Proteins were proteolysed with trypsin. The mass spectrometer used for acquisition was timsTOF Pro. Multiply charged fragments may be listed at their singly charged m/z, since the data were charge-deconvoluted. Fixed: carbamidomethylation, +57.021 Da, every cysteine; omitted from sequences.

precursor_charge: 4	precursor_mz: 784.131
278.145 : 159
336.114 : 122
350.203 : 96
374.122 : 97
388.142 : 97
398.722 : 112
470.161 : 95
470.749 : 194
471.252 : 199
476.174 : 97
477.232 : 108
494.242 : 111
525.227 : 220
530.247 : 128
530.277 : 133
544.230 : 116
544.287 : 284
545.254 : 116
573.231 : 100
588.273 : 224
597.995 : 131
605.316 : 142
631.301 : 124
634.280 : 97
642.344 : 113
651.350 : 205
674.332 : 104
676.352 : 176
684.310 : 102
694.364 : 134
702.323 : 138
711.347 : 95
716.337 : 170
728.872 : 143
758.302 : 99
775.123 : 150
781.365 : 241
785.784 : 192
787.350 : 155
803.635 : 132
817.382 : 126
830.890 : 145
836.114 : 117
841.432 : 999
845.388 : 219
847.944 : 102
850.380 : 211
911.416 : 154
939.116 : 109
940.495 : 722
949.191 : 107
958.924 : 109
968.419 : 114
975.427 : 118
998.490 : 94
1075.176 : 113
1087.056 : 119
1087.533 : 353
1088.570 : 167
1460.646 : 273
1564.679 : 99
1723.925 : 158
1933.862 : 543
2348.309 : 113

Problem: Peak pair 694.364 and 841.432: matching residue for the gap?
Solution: It works out to 147.068, which fits phenylalanine (F) (residue mass 147.068).

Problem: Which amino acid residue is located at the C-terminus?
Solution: Arginine, i.e. R.

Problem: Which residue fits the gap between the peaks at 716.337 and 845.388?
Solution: The step is 129.051; glutamate (E) has residue mass 129.043 and matches it.

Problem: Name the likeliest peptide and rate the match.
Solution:
* RHAELSFVFLTDGVTGNDSLEESVHSMR (confidence 0.99)

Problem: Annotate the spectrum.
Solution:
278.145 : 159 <?>
336.114 : 122 <?>
350.203 : 96 <?>
374.122 : 97 <?>
388.142 : 97 <?>
398.722 : 112 <?>
470.161 : 95 <?>
470.749 : 194 <b8^2>
471.252 : 199 <b8^2 13C>
476.174 : 97 <?>
477.232 : 108 <int. ELSF>
494.242 : 111 <b4>
525.227 : 220 <?>
530.247 : 128 <y4>
530.277 : 133 <?>
544.230 : 116 <?>
544.287 : 284 <b9^2>
545.254 : 116 <?>
573.231 : 100 <?>
588.273 : 224 <?>
597.995 : 131 <?>
605.316 : 142 <?>
631.301 : 124 <?>
634.280 : 97 <?>
642.344 : 113 <b11-18^2>
651.350 : 205 <b11^2>
674.332 : 104 <?>
676.352 : 176 <b6-18>
684.310 : 102 <?>
694.364 : 134 <b6>
702.323 : 138 <y12^2>
711.347 : 95 <?>
716.337 : 170 <y6>
728.872 : 143 <b13-17^2>
758.302 : 99 <?>
775.123 : 150 <?>
781.365 : 241 <y14^2>
785.784 : 192 <?>
787.350 : 155 <?>
803.635 : 132 <?>
817.382 : 126 <?>
830.890 : 145 <y15^2>
836.114 : 117 <?>
841.432 : 999 <b7>
845.388 : 219 <y7>
847.944 : 102 <?>
850.380 : 211 <y16-18^2>
911.416 : 154 <?>
939.116 : 109 <?>
940.495 : 722 <b8>
949.191 : 107 <?>
958.924 : 109 <y18-17^2>
968.419 : 114 <?>
975.427 : 118 <?>
998.490 : 94 <?>
1075.176 : 113 <?>
1087.056 : 119 <?>
1087.533 : 353 <y9>
1088.570 : 167 <?>
1460.646 : 273 <y13>
1564.679 : 99 <?>
1723.925 : 158 <?>
1933.862 : 543 <y18>
2348.309 : 113 <?>

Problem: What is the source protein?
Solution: Collagen alpha-2(VI) chain (Col6a2, Q02788), residues 953 to 980.

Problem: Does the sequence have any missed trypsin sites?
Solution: n = 1; after R1.